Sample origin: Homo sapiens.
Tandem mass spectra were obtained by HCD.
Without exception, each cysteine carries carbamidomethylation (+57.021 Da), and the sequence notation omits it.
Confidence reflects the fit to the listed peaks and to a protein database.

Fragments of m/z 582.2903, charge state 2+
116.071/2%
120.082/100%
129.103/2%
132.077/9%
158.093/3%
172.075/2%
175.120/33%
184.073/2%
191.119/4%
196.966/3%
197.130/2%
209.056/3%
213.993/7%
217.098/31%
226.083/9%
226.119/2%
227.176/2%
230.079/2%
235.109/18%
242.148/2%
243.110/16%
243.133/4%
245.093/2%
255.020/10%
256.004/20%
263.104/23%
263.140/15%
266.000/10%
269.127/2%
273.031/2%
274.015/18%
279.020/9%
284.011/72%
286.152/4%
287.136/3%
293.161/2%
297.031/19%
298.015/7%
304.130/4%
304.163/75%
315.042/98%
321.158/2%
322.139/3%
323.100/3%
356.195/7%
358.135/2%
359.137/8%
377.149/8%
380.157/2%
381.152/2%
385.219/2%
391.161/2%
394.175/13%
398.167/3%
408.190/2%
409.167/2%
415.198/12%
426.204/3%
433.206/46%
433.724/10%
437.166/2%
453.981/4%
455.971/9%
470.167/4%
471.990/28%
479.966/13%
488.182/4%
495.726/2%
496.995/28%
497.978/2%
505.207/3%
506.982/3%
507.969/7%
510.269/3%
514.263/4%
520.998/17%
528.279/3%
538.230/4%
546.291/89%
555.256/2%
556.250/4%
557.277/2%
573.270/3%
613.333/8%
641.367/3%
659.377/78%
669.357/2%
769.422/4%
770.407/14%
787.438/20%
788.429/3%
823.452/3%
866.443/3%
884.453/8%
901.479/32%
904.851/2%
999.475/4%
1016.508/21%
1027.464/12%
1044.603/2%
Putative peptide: FDNQLLEER [99%]
Modified residues: none; Cleavages seen: 8 of 8; Species: Homo sapiens; Measured neutral mass: 1162.566 Da; Residues whose order the peaks leave open: none
Peak identities: 120.082 (imm. F); 158.093 (y1-NH3); 175.120 (y1); 227.176 (int LL); 230.079 (int DN); 235.109 (a2); 243.110 (int NQ); 243.133 (int LE); 245.093 (b2-H2O); 263.104 (b2); 286.152 (y2-H2O); 287.136 (y2-NH3); 304.163 (y2); 356.195 (int NQL); 358.135 (int DNQ); 359.137 (b3-H2O); 377.149 (b3); 385.219 (y6-H2O++); 415.198 (y3-H2O); 433.206 (y3); 488.182 (b4-NH3); 505.207 (b4); 528.279 (y4-H2O); 546.291 (y4); 641.367 (y5-H2O); 659.377 (y5); 769.422 (y6-H2O); 770.407 (y6-NH3); 787.438 (y6); 884.453 (y7-NH3); 901.479 (y7); 999.475 (y8-NH3); 1016.508 (y8)